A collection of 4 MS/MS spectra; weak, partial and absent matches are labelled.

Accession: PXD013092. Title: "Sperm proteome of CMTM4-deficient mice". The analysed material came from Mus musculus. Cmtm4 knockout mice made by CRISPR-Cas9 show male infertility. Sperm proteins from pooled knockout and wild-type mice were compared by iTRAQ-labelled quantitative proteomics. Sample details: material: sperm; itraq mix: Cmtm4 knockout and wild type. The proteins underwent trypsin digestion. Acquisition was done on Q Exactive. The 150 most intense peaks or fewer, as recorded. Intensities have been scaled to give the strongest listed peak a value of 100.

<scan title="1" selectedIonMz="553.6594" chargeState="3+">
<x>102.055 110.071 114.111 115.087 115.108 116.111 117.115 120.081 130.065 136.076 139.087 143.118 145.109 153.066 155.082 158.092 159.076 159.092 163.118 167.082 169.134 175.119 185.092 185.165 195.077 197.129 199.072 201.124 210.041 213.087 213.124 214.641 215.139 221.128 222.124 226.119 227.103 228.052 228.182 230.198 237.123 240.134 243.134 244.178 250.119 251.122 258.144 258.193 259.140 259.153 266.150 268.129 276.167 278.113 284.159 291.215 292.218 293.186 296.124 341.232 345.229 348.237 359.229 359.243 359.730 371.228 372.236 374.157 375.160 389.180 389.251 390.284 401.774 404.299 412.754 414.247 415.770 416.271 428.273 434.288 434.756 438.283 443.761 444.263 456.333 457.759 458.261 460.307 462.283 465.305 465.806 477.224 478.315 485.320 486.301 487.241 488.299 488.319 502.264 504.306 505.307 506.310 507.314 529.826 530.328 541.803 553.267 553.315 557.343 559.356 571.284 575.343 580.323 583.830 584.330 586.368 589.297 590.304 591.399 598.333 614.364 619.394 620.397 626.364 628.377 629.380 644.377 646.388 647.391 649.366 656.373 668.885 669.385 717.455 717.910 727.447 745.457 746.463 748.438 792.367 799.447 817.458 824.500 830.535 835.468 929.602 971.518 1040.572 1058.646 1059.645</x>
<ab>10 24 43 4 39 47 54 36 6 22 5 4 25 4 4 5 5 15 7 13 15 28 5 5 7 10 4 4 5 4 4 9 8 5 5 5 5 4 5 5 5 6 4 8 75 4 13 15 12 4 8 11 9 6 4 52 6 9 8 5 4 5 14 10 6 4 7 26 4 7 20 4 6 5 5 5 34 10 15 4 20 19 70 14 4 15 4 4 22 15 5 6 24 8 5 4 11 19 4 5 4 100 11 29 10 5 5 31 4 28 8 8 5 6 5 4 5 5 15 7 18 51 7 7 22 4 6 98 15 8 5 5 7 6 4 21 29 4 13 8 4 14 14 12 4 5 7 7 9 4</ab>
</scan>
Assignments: nothing assigned
Candidate peptides: unknown
Observed mass: 1657.956 Da

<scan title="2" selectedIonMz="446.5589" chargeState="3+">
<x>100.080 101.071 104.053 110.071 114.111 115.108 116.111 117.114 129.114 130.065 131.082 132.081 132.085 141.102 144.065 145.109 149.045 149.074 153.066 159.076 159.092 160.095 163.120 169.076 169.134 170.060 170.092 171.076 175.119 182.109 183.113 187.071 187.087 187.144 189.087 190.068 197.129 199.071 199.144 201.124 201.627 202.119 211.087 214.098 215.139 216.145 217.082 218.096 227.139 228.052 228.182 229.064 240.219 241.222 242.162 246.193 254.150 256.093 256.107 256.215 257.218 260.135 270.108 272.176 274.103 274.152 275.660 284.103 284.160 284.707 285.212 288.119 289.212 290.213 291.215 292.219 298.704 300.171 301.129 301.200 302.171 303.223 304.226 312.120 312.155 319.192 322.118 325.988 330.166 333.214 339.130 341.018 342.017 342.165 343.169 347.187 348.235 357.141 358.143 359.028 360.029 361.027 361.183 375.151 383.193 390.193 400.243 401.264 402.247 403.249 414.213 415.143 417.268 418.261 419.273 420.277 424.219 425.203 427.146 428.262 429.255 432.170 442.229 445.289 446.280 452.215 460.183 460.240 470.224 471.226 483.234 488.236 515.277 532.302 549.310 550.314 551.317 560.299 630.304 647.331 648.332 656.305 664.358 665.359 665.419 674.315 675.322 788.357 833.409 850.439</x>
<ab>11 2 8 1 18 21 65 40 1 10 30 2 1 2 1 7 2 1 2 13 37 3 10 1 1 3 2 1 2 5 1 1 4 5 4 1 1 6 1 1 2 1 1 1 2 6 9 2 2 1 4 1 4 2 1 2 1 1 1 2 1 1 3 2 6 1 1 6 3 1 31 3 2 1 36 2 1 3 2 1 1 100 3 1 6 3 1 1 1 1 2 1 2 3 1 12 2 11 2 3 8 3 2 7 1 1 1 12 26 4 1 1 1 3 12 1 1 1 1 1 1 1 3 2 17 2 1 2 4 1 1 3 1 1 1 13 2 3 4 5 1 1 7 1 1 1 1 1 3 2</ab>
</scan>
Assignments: 116.111 reporter ion; 117.114 reporter ion; 159.092 imm W; 291.215 y1; 131.082 a2; 402.247 y2-NH3; 115.108 reporter ion; 114.111 reporter ion; 550.314 y3; 159.076 b2; 419.273 y2; 401.264 y2-H2O; 357.141 b4-H2O; 104.053 imm M; 664.358 y4; 375.151 b4; 145.109 tag ion; 312.155 DTL-H2O internal; 274.103 b3; 647.331 y4-NH3; 470.224 b5-H2O; 403.249 y2-NH3 iso1; 833.409 y5-NH3; 160.095 imm W iso1; 270.108 ADT-H2O internal; 488.236 b5; 288.119 ADT internal; 460.240 a5; 292.219 y1 iso1; 201.627 y2-NH3++; 850.439 y5; 101.071 imm Q; 551.317 y3 iso1; 358.143 b4-H2O iso1; 665.359 y4 iso1; 330.166 DTL internal; 471.226 b5-H2O iso1; 420.277 y2 iso1; 648.332 y4-NH3 iso1; 532.302 y3-H2O; 432.170 WNM internal; 674.315 b6; 414.213 LWN internal; 656.305 b6-H2O; 788.357 b7; 132.085 a2 iso1; 256.093 b3-H2O; 275.660 y3++
Candidate peptides:
1. SADTLWNMQK[iTRAQ4plex], probability 0.99
Matched intensity: 53%
Taxon: Mus musculus
Observed mass: 1336.655 Da
Stretches of unproven order: S1-A2

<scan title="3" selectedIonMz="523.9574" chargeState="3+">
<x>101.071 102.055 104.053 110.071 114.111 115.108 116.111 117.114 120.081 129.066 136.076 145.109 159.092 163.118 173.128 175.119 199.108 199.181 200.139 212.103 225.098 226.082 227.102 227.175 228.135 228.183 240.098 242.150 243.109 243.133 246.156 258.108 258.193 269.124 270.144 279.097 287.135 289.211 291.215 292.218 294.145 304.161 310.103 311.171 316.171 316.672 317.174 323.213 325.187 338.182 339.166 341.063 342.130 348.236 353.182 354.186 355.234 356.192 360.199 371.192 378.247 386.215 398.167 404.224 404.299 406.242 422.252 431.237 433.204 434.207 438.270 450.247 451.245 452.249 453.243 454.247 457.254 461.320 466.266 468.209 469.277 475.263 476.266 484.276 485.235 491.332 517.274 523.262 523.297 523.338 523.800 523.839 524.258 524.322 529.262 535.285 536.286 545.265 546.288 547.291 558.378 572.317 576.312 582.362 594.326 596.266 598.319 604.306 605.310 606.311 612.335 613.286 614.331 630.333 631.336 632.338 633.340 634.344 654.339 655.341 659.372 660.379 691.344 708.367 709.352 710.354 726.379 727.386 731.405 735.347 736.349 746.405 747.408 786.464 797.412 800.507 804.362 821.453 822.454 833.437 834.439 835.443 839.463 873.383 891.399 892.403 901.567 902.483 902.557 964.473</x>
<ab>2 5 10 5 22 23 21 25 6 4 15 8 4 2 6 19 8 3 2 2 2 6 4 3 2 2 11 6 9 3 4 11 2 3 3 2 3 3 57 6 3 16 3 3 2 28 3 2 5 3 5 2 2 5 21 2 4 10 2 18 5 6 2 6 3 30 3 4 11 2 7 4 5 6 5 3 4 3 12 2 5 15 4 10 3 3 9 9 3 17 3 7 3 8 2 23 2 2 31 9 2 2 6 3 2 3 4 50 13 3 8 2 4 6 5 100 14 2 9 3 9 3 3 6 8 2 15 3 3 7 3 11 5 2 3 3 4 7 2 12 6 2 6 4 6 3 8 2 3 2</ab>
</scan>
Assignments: 632.338 y4; 291.215 y1; 406.242 y2; 316.672 y4++; 117.114 reporter ion; 115.108 reporter ion; 535.285 y3; 114.111 reporter ion; 116.111 reporter ion; 353.182 b3-H2O; 371.192 b3; 726.379 b6; 633.340 y4 iso1; 466.266 b4-H2O; 258.108 b2; 240.098 b2-H2O; 356.192 IQN internal; 484.276 b4; 243.109 QN internal; 517.274 y3-H2O; 709.352 b6-NH3; 145.109 tag ion; 199.108 PE-CO internal; 612.335 b5; 821.453 b7-H2O; 708.367 b6-H2O; 292.218 y1 iso1; 839.463 b7; 242.150 QL internal; 102.055 a1; 469.277 LIQN internal; 355.234 QLI internal; 227.102 PE internal; 614.331 y4-H2O; 317.174 y4++ iso1; 727.386 b6 iso1; 199.181 LI-CO internal; 731.405 y5; 227.175 LI internal; 536.286 y3 iso1; 822.454 b7-H2O iso1; 354.186 b3-H2O iso1; 101.071 imm Q; 594.326 b5-H2O; 228.135 NL internal; 634.344 y4 iso2; 200.139 NL-CO internal; 710.354 b6-NH3 iso1; 342.130 PED internal
Candidate peptides:
1. EQLIQNLVPEDK[iTRAQ4plex], probability 0.99
Matched intensity: 51%
Taxon: Mus musculus
Observed mass: 1568.850 Da
Stretches of unproven order: E1-Q2

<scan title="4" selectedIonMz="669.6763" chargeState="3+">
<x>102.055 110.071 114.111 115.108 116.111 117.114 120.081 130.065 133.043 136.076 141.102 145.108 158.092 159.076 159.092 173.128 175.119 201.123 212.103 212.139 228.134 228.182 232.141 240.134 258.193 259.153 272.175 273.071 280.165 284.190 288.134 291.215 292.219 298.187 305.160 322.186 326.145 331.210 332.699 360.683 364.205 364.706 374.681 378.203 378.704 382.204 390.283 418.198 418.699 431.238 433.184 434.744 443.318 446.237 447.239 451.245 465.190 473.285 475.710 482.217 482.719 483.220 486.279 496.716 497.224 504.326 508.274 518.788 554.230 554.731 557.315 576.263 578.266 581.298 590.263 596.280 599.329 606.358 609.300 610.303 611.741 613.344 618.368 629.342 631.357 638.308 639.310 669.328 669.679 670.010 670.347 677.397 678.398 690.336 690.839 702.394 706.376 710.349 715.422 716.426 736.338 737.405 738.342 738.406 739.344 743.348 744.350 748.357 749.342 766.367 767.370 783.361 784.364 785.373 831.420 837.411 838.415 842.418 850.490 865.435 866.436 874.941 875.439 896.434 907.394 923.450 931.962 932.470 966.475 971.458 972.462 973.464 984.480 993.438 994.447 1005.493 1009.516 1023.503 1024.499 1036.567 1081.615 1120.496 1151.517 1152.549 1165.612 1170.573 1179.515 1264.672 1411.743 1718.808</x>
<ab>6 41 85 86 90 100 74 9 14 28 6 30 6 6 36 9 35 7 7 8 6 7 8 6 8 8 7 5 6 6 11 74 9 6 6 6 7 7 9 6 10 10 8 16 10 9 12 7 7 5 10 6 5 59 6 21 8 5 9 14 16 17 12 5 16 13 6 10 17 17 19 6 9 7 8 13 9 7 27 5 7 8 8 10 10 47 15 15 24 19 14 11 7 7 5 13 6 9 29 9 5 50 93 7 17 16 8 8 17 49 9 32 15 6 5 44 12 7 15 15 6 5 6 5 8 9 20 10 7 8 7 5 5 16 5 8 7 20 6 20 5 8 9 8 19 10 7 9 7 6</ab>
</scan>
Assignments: nothing assigned
Candidate peptides: unknown
Observed mass: 2006.007 Da